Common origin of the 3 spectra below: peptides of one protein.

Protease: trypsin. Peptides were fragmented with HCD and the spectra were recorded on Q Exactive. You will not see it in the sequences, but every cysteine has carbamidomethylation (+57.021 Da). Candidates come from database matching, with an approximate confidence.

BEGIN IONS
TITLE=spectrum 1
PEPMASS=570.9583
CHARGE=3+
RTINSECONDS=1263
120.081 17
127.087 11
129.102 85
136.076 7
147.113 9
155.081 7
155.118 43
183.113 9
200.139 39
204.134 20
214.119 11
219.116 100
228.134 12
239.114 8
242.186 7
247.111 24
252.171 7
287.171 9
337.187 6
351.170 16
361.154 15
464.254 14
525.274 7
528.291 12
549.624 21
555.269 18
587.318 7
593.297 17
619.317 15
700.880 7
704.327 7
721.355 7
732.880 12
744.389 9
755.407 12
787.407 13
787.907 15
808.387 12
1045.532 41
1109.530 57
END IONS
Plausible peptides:
1. M[Oxidation]VNIKPGFSQELM[Oxidation]GK | 0.99
Annotated peaks:
219.116 → a2+
129.102 → y1-H2O+
1109.530 → y10+
1045.532 → y10-CH4SO+
200.139 → NI-CO internal
247.111 → b2+
549.624 → p-CH4SO+++
204.134 → y2+
555.269 → y10++
120.081 → imm F
593.297 → y5+
351.170 → y3+
361.154 → b3+
619.317 → y11++
464.254 → y4+
808.387 → y7+
228.134 → NI internal
732.880 → y13++
127.087 → PG-CO internal
214.119 → VN internal
183.113 → b2-CH4SO+
287.171 → y3-CH4SO+
147.113 → y1+
744.389 → y7-CH4SO+
700.880 → y13-CH4SO++
242.186 → IK internal
721.355 → y6+
704.327 → y6-NH3+
587.318 → y11-CH4SO++
155.081 → PG internal

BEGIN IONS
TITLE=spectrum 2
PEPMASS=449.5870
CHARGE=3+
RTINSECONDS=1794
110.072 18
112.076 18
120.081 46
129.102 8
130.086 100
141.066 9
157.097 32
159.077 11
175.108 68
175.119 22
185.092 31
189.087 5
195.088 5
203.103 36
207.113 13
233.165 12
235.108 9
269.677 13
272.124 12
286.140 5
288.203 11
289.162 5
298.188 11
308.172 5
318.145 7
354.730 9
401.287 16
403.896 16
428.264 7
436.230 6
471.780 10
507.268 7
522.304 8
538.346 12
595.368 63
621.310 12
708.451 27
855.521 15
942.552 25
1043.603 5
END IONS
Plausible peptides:
1. TTTTSFIGHLLR | 0.99
Annotated peaks:
175.108 → a2+
595.368 → y5+
120.081 → imm F
203.103 → b2+
185.092 → b2-H2O+
708.451 → y6+
942.552 → y8+
175.119 → y1+
110.072 → imm H
401.287 → y3+
855.521 → y7+
269.677 → y4++
207.113 → SF-CO internal
538.346 → y4+
298.188 → y5++
288.203 → y2+
471.780 → y8++
354.730 → y6++
235.108 → SF internal
522.304 → y9++
428.264 → y7++
286.140 → b3-H2O+
195.088 → GH internal
1043.603 → y9+
308.172 → IGH internal
189.087 → TS internal

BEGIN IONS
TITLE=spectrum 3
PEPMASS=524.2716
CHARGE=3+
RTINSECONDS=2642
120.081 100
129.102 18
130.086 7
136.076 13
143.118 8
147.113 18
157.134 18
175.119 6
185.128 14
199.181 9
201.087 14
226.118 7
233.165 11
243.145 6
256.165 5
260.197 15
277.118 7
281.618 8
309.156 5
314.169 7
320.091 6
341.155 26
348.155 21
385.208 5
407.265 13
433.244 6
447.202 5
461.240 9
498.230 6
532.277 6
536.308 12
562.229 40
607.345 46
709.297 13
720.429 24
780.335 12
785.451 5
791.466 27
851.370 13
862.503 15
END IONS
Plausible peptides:
1. NKGM[Oxidation]DFAALAEFIK | 0.99
Annotated peaks:
120.081 → imm F
607.345 → y5+
562.229 → b5+
791.466 → y7+
720.429 → y6+
348.155 → AEF internal
129.102 → y1-H2O+
147.113 → y1+
157.134 → AL-CO internal
260.197 → y2+
862.503 → y8+
185.128 → AL internal
201.087 → AE internal
407.265 → y3+
709.297 → b6+
851.370 → b8+
780.335 → b7+
536.308 → y4+
461.240 → LAEF internal
281.618 → b5++
314.169 → LAE internal
277.118 → EF internal
226.118 → b2-NH3+
130.086 → y1-NH3+
243.145 → b2+
320.091 → GM[Oxidation]D internal
498.230 → b5-CH4SO+
385.208 → ALAE internal
256.165 → AAL internal
447.202 → b4+

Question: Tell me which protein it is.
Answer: UDP-N-acetylmuramoylalanine--D-glutamate ligase (murD, B5Y8C5, Coprothermobacter proteolyticus).

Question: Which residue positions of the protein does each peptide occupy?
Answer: MVNIKPGFSQELMGK (1-15), TTTTSFIGHLLR (116-127), NKGMDFAALAEFIK (346-359).

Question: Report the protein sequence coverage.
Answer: 41 of 441 residues, which is 9%.